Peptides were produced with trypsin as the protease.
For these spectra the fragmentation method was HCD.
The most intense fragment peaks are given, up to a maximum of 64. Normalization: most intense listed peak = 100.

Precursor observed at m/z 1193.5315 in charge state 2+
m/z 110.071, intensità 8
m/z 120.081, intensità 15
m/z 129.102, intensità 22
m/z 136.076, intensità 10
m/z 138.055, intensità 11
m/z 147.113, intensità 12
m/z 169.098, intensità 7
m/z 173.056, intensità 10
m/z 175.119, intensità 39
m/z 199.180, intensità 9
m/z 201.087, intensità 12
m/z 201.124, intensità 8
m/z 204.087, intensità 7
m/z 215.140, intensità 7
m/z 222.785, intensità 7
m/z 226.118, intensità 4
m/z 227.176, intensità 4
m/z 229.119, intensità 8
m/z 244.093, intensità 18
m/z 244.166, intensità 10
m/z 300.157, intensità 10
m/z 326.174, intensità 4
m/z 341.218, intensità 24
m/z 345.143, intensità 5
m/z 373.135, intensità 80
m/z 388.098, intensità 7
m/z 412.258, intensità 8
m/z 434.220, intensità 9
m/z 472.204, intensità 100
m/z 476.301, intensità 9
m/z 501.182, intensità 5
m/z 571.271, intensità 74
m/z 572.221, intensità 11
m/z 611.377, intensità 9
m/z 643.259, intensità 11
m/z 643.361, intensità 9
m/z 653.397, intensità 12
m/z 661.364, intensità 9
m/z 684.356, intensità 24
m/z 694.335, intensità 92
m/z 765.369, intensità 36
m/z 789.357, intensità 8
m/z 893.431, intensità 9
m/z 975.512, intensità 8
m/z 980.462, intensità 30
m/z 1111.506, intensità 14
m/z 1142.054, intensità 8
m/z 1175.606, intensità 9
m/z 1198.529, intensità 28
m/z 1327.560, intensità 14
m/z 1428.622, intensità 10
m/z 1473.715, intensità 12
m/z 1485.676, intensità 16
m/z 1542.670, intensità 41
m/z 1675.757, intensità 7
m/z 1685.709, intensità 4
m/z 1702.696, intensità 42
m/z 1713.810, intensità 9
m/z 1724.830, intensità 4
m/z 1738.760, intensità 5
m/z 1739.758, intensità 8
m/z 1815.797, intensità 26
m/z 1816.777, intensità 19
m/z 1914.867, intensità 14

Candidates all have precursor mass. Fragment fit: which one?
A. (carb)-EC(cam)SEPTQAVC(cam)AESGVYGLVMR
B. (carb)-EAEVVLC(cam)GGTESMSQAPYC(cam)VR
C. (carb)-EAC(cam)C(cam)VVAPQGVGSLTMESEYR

Pick B, (carb)-EAEVVLC(cam)GGTESMSQAPYC(cam)VR. Matching the b and y ions to the spectrum gives 2 for A, 19 for B and 3 for C.

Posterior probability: 99%
Identified fragments: 175.119 [y1+], 434.220 [y3+], 694.335 [y5+], 765.369 [y6+], 893.431 [y7+], 980.462 [y8+], 1111.506 [y9+], 1198.529 [y10+], 1428.622 [y12+], 1542.670 [y14+], 1702.696 [y15+], 1815.797 [y16+], 1914.867 [y17+], 173.056 [b1+], 244.093 [b2+], 373.135 [b3+], 472.204 [b4+], 571.271 [b5+], 684.356 [b6+], 345.143 [a3+], 169.098 [internal AP], 201.087 [internal AE], 201.124 [internal EV-CO], 229.119 [internal EV], 300.157 [internal AEV], 136.076 [imm. Y]